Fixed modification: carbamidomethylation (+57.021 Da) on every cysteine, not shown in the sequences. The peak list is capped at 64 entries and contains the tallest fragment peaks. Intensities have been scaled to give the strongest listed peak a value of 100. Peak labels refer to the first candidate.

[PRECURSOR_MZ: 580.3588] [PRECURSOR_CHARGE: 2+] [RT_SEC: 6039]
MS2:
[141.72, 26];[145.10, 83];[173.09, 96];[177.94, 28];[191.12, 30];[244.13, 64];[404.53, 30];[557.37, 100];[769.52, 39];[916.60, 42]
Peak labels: 145.10 is a2+ | 173.09 is b2+ | 244.13 is b3+ | 557.37 is y5+ | 769.52 is y7+ | 916.60 is y8+
Candidates, best first:
1. TAAFLVPILSK, probability 0.90
Modifications: none | Calculated mass: 1158.7012 Da | Matched intensity: 79% | Bond coverage: 4 of 10 | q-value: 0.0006 | Precursor neutral mass: 1158.703 Da | Stretches of unproven order: T1-A2, L5-V6, P7-K11

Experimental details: Species in the dataset: Ramazzottius varieornatus and Hypsibius exemplaris. Experimental condition: material: storage cells; treatment: starved 48 h. The digest was prepared with trypsin. Data were collected with HCD fragmentation on Orbitrap Exploris 480.